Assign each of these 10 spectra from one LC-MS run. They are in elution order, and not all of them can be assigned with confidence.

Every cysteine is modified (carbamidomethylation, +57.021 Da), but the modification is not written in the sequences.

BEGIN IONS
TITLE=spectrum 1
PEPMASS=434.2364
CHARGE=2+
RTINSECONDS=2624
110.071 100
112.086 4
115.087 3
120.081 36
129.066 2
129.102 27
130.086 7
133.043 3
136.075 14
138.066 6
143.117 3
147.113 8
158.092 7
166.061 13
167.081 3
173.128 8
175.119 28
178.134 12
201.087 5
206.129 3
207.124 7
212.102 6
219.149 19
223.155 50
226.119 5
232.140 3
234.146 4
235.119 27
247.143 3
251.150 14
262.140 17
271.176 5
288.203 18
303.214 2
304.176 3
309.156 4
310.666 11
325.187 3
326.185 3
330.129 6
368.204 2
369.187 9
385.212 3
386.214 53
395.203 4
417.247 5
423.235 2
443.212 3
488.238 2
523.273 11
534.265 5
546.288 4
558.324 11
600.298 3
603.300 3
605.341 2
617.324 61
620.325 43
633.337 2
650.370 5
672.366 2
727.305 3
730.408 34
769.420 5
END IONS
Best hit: HIAEELR
Certainty: 75%
Other possibilities: HLAEELR (25%)
The sequence fits with Ile and with Leu.
Marked peaks (first sequence):
* 110.071 = imm. H
* 617.324 = y5
* 223.155 = a2
* 730.408 = y6
* 175.119 = y1
* 288.203 = y2
* 251.150 = b2
* 158.092 = y1-NH3
* 330.129 = AEE internal
* 417.247 = y3
* 271.176 = y2-NH3
* 201.087 = AE internal
* 226.119 = b4^2
* 546.288 = y4
* 112.086 = imm. R-NH3
* 304.176 = b3-H2O
* 600.298 = y5-NH3
* 443.212 = IAEE internal

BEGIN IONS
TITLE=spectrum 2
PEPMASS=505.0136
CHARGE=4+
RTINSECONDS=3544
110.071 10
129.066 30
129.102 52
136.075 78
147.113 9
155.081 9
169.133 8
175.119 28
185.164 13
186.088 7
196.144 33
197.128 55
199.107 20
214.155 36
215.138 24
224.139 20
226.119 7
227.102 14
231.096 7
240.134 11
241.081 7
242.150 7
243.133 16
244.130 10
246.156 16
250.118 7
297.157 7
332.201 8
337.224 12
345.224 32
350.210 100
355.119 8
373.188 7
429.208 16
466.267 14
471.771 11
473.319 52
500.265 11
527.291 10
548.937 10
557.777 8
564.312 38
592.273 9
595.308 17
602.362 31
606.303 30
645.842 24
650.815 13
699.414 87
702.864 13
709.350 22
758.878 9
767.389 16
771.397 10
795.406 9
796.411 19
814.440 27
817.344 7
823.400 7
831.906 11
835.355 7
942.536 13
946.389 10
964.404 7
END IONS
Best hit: QILEENYGQKDPEKVAR
Certainty: 99%
Precursor mass error: -1.2 ppm
Marked peaks:
* 350.210 = y6^2
* 699.414 = y6
* 136.075 = imm. Y
* 473.319 = y4
* 564.312 = y10^2
* 214.155 = a2
* 345.224 = y3
* 602.362 = y5
* 175.119 = y1
* 814.440 = y7
* 215.138 = LE-CO internal
* 645.842 = y11^2
* 709.350 = b6-H2O
* 199.107 = PE-CO internal
* 224.139 = b2-H2O
* 595.308 = b5-H2O
* 429.208 = GQKD internal
* 246.156 = y2
* 243.133 = LE internal
* 767.389 = y13^2
* 466.267 = b4-H2O
* 227.102 = PE internal
* 942.536 = y8
* 702.864 = y12^2
* 650.815 = b11-H2O^2
* 337.224 = b3-H2O
* 831.906 = y14^2
* 471.771 = y8^2
* 527.291 = y9-NH3^2
* 244.130 = KD internal
* 758.878 = y13-NH3^2
* 823.400 = y14-NH3^2
* 186.088 = GQ internal
* 242.150 = b2

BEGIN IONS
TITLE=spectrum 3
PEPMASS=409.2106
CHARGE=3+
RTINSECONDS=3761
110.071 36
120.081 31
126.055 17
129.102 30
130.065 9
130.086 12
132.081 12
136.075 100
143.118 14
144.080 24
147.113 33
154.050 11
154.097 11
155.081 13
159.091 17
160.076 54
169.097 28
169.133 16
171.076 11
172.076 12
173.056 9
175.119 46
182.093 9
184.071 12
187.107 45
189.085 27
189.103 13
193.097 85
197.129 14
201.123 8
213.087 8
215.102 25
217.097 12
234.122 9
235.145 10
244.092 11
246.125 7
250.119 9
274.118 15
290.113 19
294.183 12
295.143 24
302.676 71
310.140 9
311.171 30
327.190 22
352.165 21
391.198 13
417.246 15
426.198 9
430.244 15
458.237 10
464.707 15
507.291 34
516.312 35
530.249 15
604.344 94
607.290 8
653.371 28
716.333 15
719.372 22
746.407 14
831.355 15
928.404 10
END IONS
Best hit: SEDGALHVIER
Certainty: 90%
Precursor mass error: +0.1 ppm
Marked peaks:
* 175.119 = y1
* 110.071 = imm. H
* 516.312 = y4
* 653.371 = y5
* 189.085 = a2
* 327.190 = y5^2
* 417.246 = y3
Looks chimeric with: QAPPDWSHMR (3+), giving y4 530.249, y5 716.333, y6 831.355, y7 928.404

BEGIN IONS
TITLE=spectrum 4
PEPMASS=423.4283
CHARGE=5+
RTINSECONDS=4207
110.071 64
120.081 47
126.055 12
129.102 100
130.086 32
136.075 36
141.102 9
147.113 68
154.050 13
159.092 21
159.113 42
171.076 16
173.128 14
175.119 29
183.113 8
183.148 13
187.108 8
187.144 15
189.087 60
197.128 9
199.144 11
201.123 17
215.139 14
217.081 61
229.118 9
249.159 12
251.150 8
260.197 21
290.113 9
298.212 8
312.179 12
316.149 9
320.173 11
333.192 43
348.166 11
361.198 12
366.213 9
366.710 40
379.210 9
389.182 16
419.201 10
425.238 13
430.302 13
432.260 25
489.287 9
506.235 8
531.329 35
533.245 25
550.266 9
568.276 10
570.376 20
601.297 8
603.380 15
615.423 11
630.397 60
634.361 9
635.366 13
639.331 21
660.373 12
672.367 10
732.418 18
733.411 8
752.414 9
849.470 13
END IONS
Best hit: EVHANIEETIKPLGGNVHR
Certainty: 90%
Precursor mass error: -1.2 ppm
Marked peaks:
* 110.071 = imm. H
* 175.119 = y1
* 533.245 = b5-H2O
* 639.331 = y6
* 201.123 = a2
* 425.238 = y8^2
* 849.470 = y8
* 312.179 = y2
* 320.173 = y6^2
* 348.166 = b3-H2O
* 419.201 = b4-H2O
* 489.287 = y9^2
* 229.118 = b2
* 752.414 = y7

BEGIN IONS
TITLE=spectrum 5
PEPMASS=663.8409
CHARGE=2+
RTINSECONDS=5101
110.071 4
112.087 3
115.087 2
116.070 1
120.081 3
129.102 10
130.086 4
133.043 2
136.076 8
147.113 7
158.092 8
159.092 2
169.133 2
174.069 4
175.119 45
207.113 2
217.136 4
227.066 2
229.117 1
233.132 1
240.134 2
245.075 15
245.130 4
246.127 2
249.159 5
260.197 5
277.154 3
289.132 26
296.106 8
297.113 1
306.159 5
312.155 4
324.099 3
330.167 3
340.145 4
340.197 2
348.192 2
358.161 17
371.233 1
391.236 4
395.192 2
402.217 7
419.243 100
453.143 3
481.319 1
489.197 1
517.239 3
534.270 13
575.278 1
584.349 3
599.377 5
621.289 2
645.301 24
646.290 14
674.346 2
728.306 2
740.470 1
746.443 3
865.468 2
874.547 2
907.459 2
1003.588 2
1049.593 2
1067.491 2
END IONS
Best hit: CYEKFPLELK
Certainty: 90%
Precursor mass error: -1.3 ppm
Marked peaks:
* 129.102 = y1-H2O
* 136.076 = imm. Y
* 296.106 = a2
* 147.113 = y1
* 599.377 = y5
* 260.197 = y2
* 130.086 = y1-NH3
* 120.081 = imm. F
* 746.443 = y6
* 453.143 = b3
* 324.099 = b2
* 133.043 = a1
* 728.306 = b5
* 1003.588 = y8
* 1067.491 = b8
* 874.547 = y7
* 371.233 = y3-H2O

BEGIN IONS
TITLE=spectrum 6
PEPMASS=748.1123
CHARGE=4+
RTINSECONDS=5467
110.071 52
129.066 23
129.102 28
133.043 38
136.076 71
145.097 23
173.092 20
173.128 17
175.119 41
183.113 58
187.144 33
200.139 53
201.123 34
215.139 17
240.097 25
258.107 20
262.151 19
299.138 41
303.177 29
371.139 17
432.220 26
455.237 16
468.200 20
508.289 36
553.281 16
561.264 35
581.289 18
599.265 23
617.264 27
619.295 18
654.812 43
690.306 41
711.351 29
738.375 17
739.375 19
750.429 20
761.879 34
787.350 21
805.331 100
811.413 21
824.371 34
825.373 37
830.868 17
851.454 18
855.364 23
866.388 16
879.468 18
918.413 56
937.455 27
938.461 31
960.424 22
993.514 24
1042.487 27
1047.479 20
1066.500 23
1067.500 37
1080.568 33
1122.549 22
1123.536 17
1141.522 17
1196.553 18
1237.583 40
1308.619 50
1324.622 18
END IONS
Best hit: QVCQELDHSATVVTIADENENKFVSR
Certainty: 90%
Precursor mass error: -1.5 ppm
Marked peaks:
* 200.139 = a2
* 110.071 = imm. H
* 1308.619 = y11
* 654.812 = y11^2
* 175.119 = y1
* 1237.583 = y10
* 133.043 = imm. C(cam)
* 508.289 = y4
* 761.879 = y13^2
* 711.351 = y12^2
* 993.514 = y8
* 855.364 = b7-H2O
* 1122.549 = y9
* 811.413 = y14^2
* 750.429 = y6
* 1047.479 = b19-NH3^2
* 262.151 = y2
* 619.295 = y10^2
* 879.468 = y7
* 371.139 = b3-NH3

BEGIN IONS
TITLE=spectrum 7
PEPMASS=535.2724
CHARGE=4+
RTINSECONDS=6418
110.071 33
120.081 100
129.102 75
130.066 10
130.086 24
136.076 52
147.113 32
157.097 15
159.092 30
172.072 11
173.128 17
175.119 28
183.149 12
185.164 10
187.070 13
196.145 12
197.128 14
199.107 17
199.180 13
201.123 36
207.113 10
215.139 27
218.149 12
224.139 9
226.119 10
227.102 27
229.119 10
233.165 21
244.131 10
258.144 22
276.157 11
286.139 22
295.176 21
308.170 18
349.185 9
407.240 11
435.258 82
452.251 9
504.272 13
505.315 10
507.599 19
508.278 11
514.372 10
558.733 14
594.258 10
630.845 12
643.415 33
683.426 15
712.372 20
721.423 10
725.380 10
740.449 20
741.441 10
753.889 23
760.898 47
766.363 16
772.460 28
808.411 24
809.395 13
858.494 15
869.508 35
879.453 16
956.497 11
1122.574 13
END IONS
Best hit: LENGGFPYEKDLMEAIRR
Certainty: 60%
Marked peaks:
* 120.081 = imm. F
* 136.076 = imm. Y
* 760.898 = y12^2
* 175.119 = y1
* 215.139 = a2
* 712.372 = y11^2
* 507.599 = y12^3
* 630.845 = y10^2

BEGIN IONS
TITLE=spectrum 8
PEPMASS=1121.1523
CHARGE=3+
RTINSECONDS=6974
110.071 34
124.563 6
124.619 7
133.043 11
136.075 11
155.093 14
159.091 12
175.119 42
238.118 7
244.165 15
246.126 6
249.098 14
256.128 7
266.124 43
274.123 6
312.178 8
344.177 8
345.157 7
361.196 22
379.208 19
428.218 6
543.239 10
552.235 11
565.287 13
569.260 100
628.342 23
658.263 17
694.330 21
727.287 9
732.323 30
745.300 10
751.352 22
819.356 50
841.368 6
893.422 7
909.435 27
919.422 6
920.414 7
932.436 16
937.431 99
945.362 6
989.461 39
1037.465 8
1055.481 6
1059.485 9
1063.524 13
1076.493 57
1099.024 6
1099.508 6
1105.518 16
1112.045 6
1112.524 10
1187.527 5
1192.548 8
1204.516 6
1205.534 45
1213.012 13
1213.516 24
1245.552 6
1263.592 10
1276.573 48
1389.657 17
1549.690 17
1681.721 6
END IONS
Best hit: HQLWEGWPASATDDSMCLAESGLSYPCHR
Certainty: 99%
Precursor mass error: -1.1 ppm
Marked peaks:
* 569.260 = y4
* 937.431 = b7
* 1076.493 = y9
* 819.356 = y6
* 1276.573 = y11
* 1205.534 = y10
* 266.124 = b2
* 175.119 = y1
* 989.461 = y8
* 110.071 = imm. H
* 732.323 = y5
* 909.435 = a7
* 1213.516 = y22^2 M+1
* 751.352 = b6
* 361.196 = b3-H2O
* 694.330 = b5
* 379.208 = b3
* 1389.657 = y12
* 1549.690 = y13
* 1105.518 = b9
* 932.436 = y7
* 249.098 = b2-NH3
* 565.287 = b4
* 1213.012 = y22^2
* 159.091 = imm. W
* 136.075 = imm. Y
* 552.235 = y4-NH3
* 133.043 = imm. C(cam)
* 1263.592 = b11
* 543.239 = PASATD internal
* 1192.548 = b10
* 312.178 = y2
* 345.157 = CLA internal
* 238.118 = PAS-H2O internal
* 256.128 = PAS internal
* 246.126 = CL-CO internal
* 919.422 = b7-H2O
* 841.368 = b15^2
* 274.123 = CL internal
* 1681.721 = b15
* 1187.527 = y10-H2O

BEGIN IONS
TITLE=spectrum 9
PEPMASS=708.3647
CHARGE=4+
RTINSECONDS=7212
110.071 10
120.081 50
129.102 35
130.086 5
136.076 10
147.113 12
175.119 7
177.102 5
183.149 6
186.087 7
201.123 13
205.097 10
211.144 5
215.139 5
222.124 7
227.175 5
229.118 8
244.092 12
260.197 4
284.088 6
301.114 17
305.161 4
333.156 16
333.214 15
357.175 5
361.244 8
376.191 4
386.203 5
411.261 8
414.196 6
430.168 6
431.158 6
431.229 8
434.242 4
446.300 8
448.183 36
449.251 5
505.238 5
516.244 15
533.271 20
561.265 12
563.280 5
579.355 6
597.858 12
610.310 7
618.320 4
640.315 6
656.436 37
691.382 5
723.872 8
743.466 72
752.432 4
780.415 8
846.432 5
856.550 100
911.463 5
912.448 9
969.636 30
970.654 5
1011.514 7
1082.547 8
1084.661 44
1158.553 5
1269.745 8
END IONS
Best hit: GEKPLFDAGQDILGAVHAVCGAAHQLR
Certainty: 90%
Precursor mass error: -1.7 ppm
Marked peaks:
* 120.081 = imm. F
* 533.271 = y10-NH3^2
* 110.071 = imm. H
* 912.448 = y8
* 1082.547 = y10
* 723.872 = y14^2
* 780.415 = y15^2
* 610.310 = y11^2
* 1011.514 = y9
* 175.119 = y1
* 1158.553 = b11

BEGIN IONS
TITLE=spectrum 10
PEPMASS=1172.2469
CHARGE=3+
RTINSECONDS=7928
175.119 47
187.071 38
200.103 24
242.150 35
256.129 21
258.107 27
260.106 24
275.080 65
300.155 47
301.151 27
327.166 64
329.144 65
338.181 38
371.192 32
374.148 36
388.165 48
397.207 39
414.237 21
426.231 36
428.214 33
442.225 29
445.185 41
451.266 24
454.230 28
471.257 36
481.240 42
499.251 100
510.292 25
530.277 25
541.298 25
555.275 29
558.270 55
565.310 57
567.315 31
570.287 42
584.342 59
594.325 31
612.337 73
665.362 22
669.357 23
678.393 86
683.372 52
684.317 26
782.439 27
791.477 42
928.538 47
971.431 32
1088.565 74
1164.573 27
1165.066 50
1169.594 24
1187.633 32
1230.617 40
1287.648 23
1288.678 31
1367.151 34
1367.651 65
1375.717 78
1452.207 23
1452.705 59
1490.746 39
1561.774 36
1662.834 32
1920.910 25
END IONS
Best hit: AAGELGIAVCNIPSAAVEETADSTVCHILNLYR
Certainty: 99%
Precursor mass error: -1.2 ppm
Marked peaks:
* 499.251 = b6
* 678.393 = y5
* 1375.717 = y11
* 1088.565 = y8
* 612.337 = b7
* 329.144 = b4
* 275.080 = CN internal
* 1367.651 = y24^2 M+1
* 327.166 = PSAA internal
* 584.342 = a7
* 1452.705 = y26^2 M+1
* 565.310 = y4
* 683.372 = b8
* 1165.066 = y21-NH3^2
* 388.165 = CNI internal
* 928.538 = y7
* 175.119 = y1
* 300.155 = GEL internal
* 481.240 = b6-H2O
* 791.477 = y6
* 445.185 = AVCN internal
* 1490.746 = y12
* 187.071 = GE internal
* 338.181 = y2
* 426.231 = PSAAV internal
* 374.148 = VCN internal
* 1561.774 = y13
* 471.257 = a6
* 242.150 = GIA internal
* 1367.151 = y24^2
* 371.192 = AGEL internal
* 1187.633 = y9
* 1662.834 = y14
* 1288.678 = y10
* 594.325 = y9^2
* 442.225 = b5
* 555.275 = PSAAVE internal
* 258.107 = AGE internal
* 301.151 = a4
* 1164.573 = y21-H2O^2
* 782.439 = b9
* 1920.910 = y16
* 260.106 = VC internal
* 451.266 = y3
* 1169.594 = b12
* 200.103 = b3
* 1452.207 = y26^2
* 665.362 = b8-H2O
* 256.129 = PSA internal
* 414.237 = a5

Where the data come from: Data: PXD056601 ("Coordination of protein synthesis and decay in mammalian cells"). The specimen is from Mus musculus. Digestion enzyme: trypsin. Spectra from Orbitrap Exploris 480, fragmentation method HCD.